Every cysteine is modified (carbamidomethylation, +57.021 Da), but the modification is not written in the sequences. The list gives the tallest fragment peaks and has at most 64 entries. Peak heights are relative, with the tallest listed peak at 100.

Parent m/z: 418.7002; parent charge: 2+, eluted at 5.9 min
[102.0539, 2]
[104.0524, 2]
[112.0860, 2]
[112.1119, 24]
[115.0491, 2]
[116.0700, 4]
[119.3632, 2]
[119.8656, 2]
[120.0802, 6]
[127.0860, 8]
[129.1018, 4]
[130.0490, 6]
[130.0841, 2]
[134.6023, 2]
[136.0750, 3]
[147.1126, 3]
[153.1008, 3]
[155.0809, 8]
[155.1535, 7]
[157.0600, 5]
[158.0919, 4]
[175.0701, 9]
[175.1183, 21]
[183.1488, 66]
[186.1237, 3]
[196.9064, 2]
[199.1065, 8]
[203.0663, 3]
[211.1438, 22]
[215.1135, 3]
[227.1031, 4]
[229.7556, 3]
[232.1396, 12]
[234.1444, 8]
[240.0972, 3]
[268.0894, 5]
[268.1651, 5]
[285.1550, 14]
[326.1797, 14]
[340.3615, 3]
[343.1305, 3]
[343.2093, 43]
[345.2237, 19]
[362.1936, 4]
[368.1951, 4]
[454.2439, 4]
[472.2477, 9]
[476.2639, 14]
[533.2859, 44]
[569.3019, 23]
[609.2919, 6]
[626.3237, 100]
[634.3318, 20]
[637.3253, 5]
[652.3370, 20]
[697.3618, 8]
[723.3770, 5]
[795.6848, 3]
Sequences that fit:
1. DSTGMLGR, confident
Modified residues: none; Monoisotopic mass: 835.3858 Da; Precursor mass error: +0.1 ppm; Matched intensity: 24%; Bonds covered: 6 of 7; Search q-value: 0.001; Neutral mass: 835.386 Da
Annotated peaks:
m/z 104.0524: Imm-M
m/z 112.0860: Imm-R-NH3
m/z 158.0919: y1-NH3
m/z 175.0701: a2
m/z 175.1183: y1
m/z 203.0663: b2
m/z 215.1135: y2-NH3
m/z 232.1396: y2
m/z 345.2237: y3
m/z 476.2639: y4
m/z 533.2859: y5
m/z 634.3318: y6

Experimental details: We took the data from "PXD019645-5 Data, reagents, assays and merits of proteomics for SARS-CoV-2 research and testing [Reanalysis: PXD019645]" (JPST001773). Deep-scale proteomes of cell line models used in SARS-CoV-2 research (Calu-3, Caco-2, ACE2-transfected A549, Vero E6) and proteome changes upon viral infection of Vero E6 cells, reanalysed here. The protease here was trypsin. The instrument used was Orbitrap Fusion Lumos.